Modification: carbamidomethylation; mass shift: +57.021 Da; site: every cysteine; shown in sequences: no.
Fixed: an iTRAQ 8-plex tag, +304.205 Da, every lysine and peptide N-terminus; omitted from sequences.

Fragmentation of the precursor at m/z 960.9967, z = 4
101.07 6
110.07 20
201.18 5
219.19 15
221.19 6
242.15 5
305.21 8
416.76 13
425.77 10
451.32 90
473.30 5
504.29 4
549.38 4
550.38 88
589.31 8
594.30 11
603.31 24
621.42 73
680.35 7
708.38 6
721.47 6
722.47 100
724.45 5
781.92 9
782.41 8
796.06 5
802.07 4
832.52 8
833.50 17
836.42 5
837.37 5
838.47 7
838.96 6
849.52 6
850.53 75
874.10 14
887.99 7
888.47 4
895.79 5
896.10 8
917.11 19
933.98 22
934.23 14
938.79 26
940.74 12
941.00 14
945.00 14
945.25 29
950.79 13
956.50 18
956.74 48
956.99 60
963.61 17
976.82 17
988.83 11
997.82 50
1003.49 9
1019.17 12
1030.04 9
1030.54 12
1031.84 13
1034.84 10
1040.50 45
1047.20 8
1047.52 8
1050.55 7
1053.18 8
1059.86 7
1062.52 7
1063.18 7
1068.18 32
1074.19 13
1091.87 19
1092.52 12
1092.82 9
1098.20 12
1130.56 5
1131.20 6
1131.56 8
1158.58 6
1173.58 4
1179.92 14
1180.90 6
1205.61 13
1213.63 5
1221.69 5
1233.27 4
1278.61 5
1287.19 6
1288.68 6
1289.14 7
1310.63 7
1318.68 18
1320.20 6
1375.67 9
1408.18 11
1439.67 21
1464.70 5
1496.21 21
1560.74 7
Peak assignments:
101.07,imm. Q
110.07,imm. H
242.15,int IQ
305.21,intact tag
416.76,y5-H2O 2+
425.77,y5 2+
451.32,y1
473.30,y6-H2O 2+
550.38,y2
594.30,b8-H2O 2+
603.31,b8 2+
621.42,y3
680.35,b3
708.38,b10 2+
722.47,y4
781.92,b11 2+
782.41,y12-H2O 2+
802.07,b20 3+
832.52,y5-H2O
833.50,y5-NH3
836.42,b5-H2O
838.47,b12 2+
850.53,y5
874.10,b22 3+
887.99,b13 2+
917.11,b23 3+
945.00,parent-CH4SO 4+
945.25,parent-CH4SO 4+ isotope
956.50,parent-H2O 4+
956.74,parent-NH3 4+
956.99,parent-NH3 4+ isotope
963.61,y6
997.82,b25 3+
1030.04,b15 2+
1030.54,b15 2+ isotope
1040.50,b26 3+
1050.55,b7-H2O
1074.19,b27 3+
1130.56,b18 2+
1131.56,y19-NH3 2+
1205.61,b8
1213.63,y20 2+
1221.69,y8
1310.63,b22 2+
1318.68,y22 2+
1439.67,b24 2+
1496.21,b25 2+
Possible identities:
1) M(+15.99)IDSSLTHPLFLVM(+15.99)HGGSGSTDEEIQTAVK: firm
Elemental formula: C152[13C]14H270N42[15N]2O55S2
Calculated mass: 3839.9535 Da
Share of listed intensity explained: 68%
Backbone bonds with an ion: 17 of 29
Source protein: fructose-bisphosphate aldolase (Fba3, B7G4R3)
Position in protein: 249-278
Species: Phaeodactylum tricornutum
Precursor neutral mass: 3839.958 Da
Stretches of unproven order: M1-D3, S4-H8, P9-L10, M14-H15, G16-S18, G19-S20, T21-D22

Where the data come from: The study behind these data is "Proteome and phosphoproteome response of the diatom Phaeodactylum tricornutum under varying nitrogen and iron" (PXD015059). Sample organism: Phaeodactylum tricornutum. The sample: material: cells. Protease: trypsin. The instrument in this experiment was LTQ Orbitrap Velos.